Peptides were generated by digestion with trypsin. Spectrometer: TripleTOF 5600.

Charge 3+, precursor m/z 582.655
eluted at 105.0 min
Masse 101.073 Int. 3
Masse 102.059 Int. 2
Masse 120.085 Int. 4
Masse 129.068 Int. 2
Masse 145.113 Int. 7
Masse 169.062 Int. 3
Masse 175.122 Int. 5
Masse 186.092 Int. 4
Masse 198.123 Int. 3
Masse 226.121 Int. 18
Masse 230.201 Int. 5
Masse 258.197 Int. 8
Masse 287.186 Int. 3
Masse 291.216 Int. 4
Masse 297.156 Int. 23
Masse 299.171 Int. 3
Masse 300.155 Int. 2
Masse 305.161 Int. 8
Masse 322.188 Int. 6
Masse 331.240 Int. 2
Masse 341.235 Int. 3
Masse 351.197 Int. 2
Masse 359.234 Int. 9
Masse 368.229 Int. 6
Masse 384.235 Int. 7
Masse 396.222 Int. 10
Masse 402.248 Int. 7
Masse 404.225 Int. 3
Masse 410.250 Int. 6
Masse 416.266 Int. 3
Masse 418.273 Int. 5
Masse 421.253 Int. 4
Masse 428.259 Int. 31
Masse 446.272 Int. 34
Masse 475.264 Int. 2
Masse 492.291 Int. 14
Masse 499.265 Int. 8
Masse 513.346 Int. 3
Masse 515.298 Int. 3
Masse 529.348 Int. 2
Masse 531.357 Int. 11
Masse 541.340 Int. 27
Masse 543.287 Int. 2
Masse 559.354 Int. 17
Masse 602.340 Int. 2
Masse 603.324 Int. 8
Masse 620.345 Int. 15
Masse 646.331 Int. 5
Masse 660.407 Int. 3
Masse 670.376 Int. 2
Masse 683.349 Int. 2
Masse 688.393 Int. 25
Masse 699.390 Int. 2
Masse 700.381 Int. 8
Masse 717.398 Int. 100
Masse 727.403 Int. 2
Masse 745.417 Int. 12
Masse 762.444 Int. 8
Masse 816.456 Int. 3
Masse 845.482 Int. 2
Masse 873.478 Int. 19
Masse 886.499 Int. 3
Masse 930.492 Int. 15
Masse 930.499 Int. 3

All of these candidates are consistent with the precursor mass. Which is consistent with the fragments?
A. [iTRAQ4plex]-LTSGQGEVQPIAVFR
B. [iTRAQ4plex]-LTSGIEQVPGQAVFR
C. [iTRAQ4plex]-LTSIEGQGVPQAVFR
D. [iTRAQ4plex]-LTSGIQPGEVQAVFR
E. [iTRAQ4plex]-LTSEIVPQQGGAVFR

Which one? C, [iTRAQ4plex]-LTSIEGQGVPQAVFR. Matched b and y ion counts: 7 for A, 10 for B, 15 for C, 8 for D and 8 for E.

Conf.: 99%
Explained peaks: y1 = 175.122, a1 = 230.201, b1 = 258.197, internal PQA = 297.156, internal QAV = 299.171, internal IEG = 300.155, y2-NH3 = 305.161, y2 = 322.188, a2 = 331.240, b2-H2O = 341.235, b2 = 359.234, internal VPQA = 396.222, y3-NH3 = 404.225, a3 = 418.273, y3 = 421.253, b3-H2O = 428.259, b3 = 446.272, y4-NH3 = 475.264, y4 = 492.291, a4 = 531.357, b4-H2O = 541.340, internal PQAVF = 543.287, b4 = 559.354, y5-NH3 = 603.324, y5 = 620.345, b5-H2O = 670.376, b5 = 688.393, y6-NH3 = 700.381, y6 = 717.398, b6-H2O = 727.403, b6 = 745.417, y7 = 816.456, a7 = 845.482, b7 = 873.478, b8 = 930.499